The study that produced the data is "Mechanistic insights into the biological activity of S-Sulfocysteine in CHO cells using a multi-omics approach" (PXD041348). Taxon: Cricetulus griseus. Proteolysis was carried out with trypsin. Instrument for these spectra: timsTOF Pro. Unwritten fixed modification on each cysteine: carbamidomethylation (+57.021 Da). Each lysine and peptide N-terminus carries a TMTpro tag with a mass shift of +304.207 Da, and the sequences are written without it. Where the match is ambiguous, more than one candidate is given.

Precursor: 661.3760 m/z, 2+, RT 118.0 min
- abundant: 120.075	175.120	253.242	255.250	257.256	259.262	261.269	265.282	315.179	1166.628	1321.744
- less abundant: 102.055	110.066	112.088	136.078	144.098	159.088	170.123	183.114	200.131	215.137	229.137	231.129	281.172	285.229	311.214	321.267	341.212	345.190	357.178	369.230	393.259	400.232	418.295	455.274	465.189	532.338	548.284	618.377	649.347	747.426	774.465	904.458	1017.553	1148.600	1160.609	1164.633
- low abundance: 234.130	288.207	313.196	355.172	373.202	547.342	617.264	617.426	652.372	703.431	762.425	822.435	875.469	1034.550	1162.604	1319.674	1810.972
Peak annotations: 175.120: y1 +R | 288.207: y2 +L | 548.284: y4 +ME | 904.458: y8 | 418.295: b1 +L | 532.338: b3 +GG | 774.465: b5 +LE | 1034.550: b7 +ME | 652.372: precursor-H2O^2 | 1321.744: precursor | 102.055: imm(E) | 112.088: imm(R-NH3)
Suggested sequence: LGGLEMELR (prob. 0.60); or something unlisted (prob. 0.40)